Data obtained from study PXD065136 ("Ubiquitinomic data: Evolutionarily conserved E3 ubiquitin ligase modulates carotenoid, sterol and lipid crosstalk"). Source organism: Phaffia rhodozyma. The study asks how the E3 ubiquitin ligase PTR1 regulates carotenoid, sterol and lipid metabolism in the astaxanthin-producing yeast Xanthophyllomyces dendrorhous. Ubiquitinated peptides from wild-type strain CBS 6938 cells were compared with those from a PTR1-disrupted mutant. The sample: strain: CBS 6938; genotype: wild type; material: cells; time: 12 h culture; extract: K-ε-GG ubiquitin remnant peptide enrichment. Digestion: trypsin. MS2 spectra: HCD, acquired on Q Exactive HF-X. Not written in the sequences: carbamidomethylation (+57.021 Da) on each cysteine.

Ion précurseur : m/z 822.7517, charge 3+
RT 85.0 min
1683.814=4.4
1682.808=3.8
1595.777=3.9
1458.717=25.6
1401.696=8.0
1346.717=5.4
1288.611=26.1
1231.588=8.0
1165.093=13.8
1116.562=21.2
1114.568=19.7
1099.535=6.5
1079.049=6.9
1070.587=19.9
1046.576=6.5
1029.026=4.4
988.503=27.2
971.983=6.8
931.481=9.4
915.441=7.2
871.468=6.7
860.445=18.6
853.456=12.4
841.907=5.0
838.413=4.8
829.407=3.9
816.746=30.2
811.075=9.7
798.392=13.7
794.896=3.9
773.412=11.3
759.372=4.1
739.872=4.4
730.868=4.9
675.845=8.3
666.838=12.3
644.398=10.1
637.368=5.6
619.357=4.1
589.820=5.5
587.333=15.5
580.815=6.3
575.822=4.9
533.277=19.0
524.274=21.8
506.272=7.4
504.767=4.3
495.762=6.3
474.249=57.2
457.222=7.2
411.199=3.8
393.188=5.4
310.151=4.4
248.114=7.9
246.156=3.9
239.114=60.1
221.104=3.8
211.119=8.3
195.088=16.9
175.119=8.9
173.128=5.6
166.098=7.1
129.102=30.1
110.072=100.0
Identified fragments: 175.119 is y_1 +R | 246.156 is y_2 +A | 474.249 is y_4 +PM | 587.333 is y_5 +L | 773.412 is y_6 +W | 860.445 is y_7 +S | 931.481 is y_8 +A | 988.503 is y_9 +G | 1116.562 is y_10 +Q | 1231.588 is y_11 +D | 1288.611 is y_12 +G | 1401.696 is y_13 +L | 1458.717 is y_14 +G | 1595.777 is y_15 +H | 798.392 is y_15(2+) | 1682.808 is y_16 +S | 841.907 is y_16(2+) | 915.441 is y_17(2+) +F | 971.983 is y_18(2+) +I | 1079.049 is y_20(2+) +TI | 1114.568 is y_21(2+) +A | 1165.093 is y_22(2+) +T | 239.114 is b_2 +HT | 310.151 is b_3 +A | 411.199 is b_4 +T | 637.368 is b_6 +II | 871.468 is b_8 +FS | 504.767 is b_9(2+) +H | 533.277 is b_10(2+) +G | 589.820 is b_11(2+) +L | 675.845 is b_13(2+) +GD | 739.872 is b_14(2+) +Q | 457.222 is y_4-NH3 | 1099.535 is y_10-NH3 | 221.104 is b_2-H2O | 393.188 is b_4-H2O | 506.272 is b_5-H2O | 619.357 is b_6-H2O | 853.456 is b_8-H2O | 495.762 is b_9-H2O(2+) | 580.815 is b_11-H2O(2+) | 666.838 is b_13-H2O(2+) | 730.868 is b_14-H2O(2+) | 759.372 is b_15-H2O(2+) | 794.896 is b_16-H2O(2+) | 838.413 is b_17-H2O(2+) | 211.119 is a_2 | 816.746 is precursor-H2O(3+) | 195.088 is int(HG) | 110.072 is immonium H | 1683.814 is y_16 M+1
Candidate peptides: {"HTATIIFSHGLGDQGASWLPMAR": "firm"}
Modified residues: none; Calculated monoisotopic mass: 2465.2274 Da; Cleavages seen: 21 of 22; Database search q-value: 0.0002; Protein: Acyl-protein thioesterase 1 (A0A0F7SFF5); Residues: 15-37; Precursor neutral mass: 2465.233 Da